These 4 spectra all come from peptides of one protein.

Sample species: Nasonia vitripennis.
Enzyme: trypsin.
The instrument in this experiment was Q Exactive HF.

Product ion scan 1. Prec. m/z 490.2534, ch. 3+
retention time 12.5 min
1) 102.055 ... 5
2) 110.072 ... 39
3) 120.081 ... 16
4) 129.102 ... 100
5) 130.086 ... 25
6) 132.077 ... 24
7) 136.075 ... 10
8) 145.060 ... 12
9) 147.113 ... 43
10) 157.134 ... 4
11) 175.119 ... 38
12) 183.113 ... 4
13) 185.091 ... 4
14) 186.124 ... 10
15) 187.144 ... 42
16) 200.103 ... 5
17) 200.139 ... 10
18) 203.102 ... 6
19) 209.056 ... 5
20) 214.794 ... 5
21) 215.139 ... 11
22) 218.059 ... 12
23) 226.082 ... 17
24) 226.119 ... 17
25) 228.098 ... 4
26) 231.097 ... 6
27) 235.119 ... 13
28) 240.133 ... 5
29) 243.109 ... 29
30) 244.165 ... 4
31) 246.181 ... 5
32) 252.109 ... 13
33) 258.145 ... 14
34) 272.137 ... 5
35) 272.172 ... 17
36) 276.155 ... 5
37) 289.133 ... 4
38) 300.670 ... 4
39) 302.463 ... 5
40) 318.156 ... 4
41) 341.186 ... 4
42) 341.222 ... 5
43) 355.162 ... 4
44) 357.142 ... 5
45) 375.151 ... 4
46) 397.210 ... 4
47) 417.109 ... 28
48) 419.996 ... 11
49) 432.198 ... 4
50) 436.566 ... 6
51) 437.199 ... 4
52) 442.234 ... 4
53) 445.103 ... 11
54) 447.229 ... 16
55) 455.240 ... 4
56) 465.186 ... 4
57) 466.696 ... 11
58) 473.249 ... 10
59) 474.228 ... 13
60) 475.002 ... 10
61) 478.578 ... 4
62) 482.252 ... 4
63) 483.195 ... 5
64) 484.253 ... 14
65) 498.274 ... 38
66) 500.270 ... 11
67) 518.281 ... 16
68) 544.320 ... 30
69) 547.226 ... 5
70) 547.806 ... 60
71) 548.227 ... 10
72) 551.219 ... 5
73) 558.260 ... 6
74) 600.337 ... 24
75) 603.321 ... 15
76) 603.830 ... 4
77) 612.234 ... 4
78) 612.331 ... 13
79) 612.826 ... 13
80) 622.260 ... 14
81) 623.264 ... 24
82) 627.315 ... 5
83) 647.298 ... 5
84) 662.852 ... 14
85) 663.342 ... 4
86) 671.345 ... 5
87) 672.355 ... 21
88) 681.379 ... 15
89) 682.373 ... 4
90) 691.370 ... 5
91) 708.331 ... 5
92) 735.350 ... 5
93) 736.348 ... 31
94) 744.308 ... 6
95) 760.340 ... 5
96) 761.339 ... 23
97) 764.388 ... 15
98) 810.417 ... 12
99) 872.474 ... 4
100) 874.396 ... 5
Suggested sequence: SGTEVGKEHGALQR
Conf.: 99%
Peaks accounted for: y1 +R (175.119), y5 (544.320), y6 +H (681.379), y7 +E (810.417), y9^2 +GK (498.274), y10^2 +V (547.806), y11^2 +E (612.331), y12^2 +T (662.852), y12^3 (442.234), y13^2 +G (691.370), b2 +SG (145.060), b4 +TE (375.151), y11-18^2 (603.321), b3-18 (228.098), b4-18 (357.142), prec-18^3 (484.253), E immonium (102.055), H immonium (110.072)

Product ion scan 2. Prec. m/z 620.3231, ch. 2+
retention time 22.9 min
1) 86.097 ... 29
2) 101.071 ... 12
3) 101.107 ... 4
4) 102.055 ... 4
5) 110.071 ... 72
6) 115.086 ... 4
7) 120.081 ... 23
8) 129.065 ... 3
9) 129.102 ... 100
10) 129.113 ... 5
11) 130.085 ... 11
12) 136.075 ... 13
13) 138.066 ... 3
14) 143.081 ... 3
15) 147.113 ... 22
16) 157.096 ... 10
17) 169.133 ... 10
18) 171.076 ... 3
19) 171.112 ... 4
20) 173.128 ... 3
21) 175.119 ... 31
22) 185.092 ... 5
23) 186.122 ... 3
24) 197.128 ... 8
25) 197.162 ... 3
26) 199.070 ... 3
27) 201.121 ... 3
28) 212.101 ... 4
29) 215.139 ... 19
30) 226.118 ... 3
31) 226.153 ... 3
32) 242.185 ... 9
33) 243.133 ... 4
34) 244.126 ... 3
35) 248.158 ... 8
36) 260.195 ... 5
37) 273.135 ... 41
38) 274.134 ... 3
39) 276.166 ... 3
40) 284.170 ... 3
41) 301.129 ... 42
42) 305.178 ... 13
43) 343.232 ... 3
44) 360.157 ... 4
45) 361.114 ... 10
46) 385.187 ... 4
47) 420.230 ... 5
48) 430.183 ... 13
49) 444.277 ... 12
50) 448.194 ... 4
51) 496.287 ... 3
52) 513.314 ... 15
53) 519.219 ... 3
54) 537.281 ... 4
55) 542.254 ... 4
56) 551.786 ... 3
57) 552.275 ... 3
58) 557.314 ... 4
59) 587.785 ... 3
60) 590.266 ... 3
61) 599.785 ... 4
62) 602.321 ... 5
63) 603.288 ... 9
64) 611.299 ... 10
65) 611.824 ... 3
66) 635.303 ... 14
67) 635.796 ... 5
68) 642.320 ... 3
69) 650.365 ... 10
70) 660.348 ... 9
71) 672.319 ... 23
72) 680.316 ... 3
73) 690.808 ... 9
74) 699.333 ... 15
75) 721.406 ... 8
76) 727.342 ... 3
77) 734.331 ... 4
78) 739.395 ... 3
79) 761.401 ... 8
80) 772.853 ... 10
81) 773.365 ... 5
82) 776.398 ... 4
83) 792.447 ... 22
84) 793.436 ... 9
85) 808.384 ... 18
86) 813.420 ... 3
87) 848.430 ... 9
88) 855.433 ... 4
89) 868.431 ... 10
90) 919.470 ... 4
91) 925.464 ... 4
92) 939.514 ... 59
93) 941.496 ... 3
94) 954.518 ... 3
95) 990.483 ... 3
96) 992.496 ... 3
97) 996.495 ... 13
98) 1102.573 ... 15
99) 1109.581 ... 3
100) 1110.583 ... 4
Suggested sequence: HYFAAHPLQR
Conf.: 99%
Peaks accounted for: y1 +R (175.119), y4 +PLQ (513.314), y5 +H (650.365), y6 +A (721.406), y7 +A (792.447), y8 +F (939.514), y9 +Y (1102.573), y9^2 (551.786), b2 +HY (301.129), b3 +F (448.194), b5 +AA (590.266), b6 +H (727.342), y4-17 (496.287), b3-18 (430.183), b8-18 (919.470), a2 (273.135), a6 (699.333), internal AA-28 (115.086), internal AA (143.081), L/I immonium (86.097), Q immonium (101.071), H immonium (110.071), F immonium (120.081), R immonium (129.113), Y immonium (136.075)
Further peaks fit a co-eluting peptide: KPETSEPVAASTSEPVTK, 3+, precursor 619.99. Ions: y1 (147.113), b2 (226.153), y2 (248.158), y4 (444.277), b6 (672.319), y7 (761.401), y8 (848.430), b8 (868.431)

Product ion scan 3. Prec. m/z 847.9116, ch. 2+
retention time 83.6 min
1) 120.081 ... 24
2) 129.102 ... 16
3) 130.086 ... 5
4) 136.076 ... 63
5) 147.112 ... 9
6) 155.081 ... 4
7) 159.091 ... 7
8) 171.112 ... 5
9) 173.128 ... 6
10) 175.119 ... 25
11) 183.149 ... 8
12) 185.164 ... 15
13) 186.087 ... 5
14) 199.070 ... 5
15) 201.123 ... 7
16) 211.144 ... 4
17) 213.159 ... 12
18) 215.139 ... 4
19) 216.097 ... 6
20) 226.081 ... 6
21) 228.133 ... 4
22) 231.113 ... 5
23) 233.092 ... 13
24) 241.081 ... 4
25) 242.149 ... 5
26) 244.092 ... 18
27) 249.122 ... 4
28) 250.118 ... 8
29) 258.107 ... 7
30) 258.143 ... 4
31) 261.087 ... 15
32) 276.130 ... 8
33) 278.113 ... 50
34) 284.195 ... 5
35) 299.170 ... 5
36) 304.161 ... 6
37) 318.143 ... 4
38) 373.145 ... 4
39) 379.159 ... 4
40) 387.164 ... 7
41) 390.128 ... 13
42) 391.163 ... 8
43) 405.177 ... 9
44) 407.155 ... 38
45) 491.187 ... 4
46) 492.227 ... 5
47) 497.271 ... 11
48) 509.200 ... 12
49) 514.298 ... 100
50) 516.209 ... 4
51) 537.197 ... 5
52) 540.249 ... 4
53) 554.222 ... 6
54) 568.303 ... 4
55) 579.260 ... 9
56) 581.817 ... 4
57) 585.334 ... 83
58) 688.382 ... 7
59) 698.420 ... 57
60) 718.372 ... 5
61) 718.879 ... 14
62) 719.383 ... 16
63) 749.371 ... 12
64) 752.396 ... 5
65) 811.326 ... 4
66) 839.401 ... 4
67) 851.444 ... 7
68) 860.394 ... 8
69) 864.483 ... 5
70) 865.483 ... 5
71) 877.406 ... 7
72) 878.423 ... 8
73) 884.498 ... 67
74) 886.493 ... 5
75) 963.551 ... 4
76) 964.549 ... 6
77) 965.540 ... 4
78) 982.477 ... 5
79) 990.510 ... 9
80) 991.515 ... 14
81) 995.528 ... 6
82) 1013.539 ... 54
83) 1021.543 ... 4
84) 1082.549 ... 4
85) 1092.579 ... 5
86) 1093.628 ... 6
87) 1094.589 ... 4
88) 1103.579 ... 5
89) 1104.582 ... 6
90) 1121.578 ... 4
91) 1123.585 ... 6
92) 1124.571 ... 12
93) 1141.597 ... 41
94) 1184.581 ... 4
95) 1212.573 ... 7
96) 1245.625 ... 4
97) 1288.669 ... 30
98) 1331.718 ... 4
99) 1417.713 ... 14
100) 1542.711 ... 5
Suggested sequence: YNEFQEWLAPIER
Conf.: 99%
Peaks accounted for: y1 +R (175.119), y2 +E (304.161), y4 +PI (514.298), y5 +A (585.334), y6 +L (698.420), y7 +W (884.498), y8 +E (1013.539), y9 +Q (1141.597), y10 +F (1288.669), y11 +E (1417.713), b2 +YN (278.113), b3 +E (407.155), b4 +F (554.222), b6 +QE (811.326), y4-17 (497.271), y5-17 (568.303), y8-18 (995.528), y9-18 (1123.585), y9-17 (1124.571), b2-17 (261.087), b3-17 (390.128), b4-17 (537.197), a2 (250.118), a3 (379.159), prec-17^2 (839.401), internal PI-28 (183.149), internal PI (211.144), internal NE-28 (216.097), internal NE-18 (226.081), internal NE (244.092), internal QE (258.107), internal EFQ-18 (387.164), internal NEF (391.163), internal EFQ (405.177), F immonium (120.081), Y immonium (136.076), W immonium (159.091)
Further peaks fit a co-eluting peptide: LVAAATHSLVESANALIQGLSSEEK, 3+, precursor 846.79. Ions: y1 (147.112), b2 (213.159), b3 (284.195), y4 (492.227), y5 (579.260), y7 (749.371), y9 (990.510)

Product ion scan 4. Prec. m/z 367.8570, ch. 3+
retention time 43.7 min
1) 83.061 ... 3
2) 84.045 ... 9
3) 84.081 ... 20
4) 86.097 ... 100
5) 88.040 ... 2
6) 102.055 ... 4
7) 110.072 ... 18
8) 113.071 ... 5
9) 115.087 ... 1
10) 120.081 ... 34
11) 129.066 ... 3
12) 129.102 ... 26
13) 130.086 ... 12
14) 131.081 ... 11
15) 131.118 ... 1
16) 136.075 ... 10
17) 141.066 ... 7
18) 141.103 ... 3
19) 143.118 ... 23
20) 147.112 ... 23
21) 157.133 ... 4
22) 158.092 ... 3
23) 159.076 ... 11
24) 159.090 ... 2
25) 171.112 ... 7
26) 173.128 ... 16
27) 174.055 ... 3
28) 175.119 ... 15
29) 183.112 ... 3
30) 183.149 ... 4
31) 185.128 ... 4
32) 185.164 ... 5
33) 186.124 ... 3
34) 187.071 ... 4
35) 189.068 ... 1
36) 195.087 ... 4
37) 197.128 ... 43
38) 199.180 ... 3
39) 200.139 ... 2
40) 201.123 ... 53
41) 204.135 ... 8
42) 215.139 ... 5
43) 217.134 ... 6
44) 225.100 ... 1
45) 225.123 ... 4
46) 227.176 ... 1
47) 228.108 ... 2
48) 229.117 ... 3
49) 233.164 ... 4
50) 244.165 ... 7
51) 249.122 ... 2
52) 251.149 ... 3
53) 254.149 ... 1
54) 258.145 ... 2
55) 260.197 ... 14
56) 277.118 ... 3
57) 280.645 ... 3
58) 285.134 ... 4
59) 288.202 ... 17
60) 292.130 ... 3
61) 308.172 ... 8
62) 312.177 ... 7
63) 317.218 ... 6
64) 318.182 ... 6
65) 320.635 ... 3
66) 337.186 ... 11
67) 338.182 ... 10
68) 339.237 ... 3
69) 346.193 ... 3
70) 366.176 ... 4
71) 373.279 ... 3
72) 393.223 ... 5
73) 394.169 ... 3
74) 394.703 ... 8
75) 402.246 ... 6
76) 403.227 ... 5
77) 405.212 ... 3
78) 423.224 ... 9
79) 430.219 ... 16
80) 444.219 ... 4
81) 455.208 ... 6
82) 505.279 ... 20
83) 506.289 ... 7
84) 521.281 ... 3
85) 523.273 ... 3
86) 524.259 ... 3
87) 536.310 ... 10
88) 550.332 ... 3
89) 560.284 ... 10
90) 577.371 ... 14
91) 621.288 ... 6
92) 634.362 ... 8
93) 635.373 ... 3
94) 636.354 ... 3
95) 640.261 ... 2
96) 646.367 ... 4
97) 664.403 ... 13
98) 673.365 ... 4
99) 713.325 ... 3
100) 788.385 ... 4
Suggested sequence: ELADLHFEK
Conf.: 99%
Peaks accounted for: y1 +K (147.112), y3 +FE (423.224), y4 +H (560.284), y4^2 (280.645), y5 +L (673.365), y5^2 (337.186), y6 +D (788.385), y6^2 (394.703), y7^2 +A (430.219), y1-18 (129.102), y1-17 (130.086), y2-18 (258.145), y3-18 (405.212), b2-18 (225.123), a1 (102.055), a2 (215.139), internal DLH (366.176), E-18 immonium (84.045), K-17 immonium (84.081), L/I immonium (86.097), D immonium (88.040), H immonium (110.072), F immonium (120.081)

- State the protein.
  Acyl-CoA dehydrogenase family member 9, mitochondrial (A0A7M7QD09).

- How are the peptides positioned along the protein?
  YNEFQEWLAPIER (82-94), SGTEVGKEHGALQR (531-544), ELADLHFEK (612-620), HYFAAHPLQR (622-631).

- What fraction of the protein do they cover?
  The peptides include 46 of the 633 residues of the protein (7%).